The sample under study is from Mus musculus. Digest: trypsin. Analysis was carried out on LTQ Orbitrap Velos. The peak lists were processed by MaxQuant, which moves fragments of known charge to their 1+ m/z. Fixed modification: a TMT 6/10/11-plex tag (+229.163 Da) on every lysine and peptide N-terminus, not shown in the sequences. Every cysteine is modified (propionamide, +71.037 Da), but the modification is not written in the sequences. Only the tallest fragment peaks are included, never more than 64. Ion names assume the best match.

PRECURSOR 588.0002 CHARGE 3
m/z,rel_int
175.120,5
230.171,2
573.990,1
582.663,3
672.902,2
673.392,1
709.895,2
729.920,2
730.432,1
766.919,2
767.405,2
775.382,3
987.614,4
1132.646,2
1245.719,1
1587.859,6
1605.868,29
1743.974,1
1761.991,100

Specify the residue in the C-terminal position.
Arginine, R.

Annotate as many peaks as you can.
- y1, 175.120
- y6, 987.614
- y10^2, 709.895
- b5, 775.382
- b6, 1132.646
- b7, 1245.719
- b8^2, 672.902
- b9^2, 729.920
- b10, 1587.859
- prec, 1761.991
- cleaved tag, 230.171

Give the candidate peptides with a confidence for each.
1. NSQTDKLVNER [0.99]

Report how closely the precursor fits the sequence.
The expected m/z is 588.0002, making the error +0.1 ppm.

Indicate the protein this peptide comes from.
Sodium/potassium-transporting ATPase subunit alpha-2 (Atp1a2, Q6PIE5), residues 835 to 845.

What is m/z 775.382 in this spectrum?
m/z 775.382 is assigned as b5, that is, the first 5 residues (NSQTD), charge 1+.